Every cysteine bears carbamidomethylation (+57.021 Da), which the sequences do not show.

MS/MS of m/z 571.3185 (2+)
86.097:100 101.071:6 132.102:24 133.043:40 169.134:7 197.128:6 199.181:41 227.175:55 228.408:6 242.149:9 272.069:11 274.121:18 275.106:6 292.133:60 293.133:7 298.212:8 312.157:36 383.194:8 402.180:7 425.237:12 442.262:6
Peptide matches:
  LLAPVDLQCL	leaning
Neutral mass: 1140.622 Da
What each peak is: y1 (132.102), y2 (292.133), b2 (227.175), b3 (298.212), y2-H2O (274.121), y3-H2O (402.180), a2 (199.181), internal PV-CO (169.134), internal PV (197.128), internal LQ (242.149), internal PVD (312.157), internal APVD (383.194), internal PVDL (425.237), L/I immonium (86.097), Q immonium (101.071), C(cam) immonium (133.043)

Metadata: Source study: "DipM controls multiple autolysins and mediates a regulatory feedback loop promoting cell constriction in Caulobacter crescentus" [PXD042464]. The sample derives from Caulobacter vibrioides. Experimental condition: strain: NA1000 derivative; material: cells; extract: anti-FLAG co-immunoprecipitation after formaldehyde crosslinking. Proteins were proteolysed with trypsin. For these measurements the instrument was Q Exactive Plus and fragmentation was done by HCD.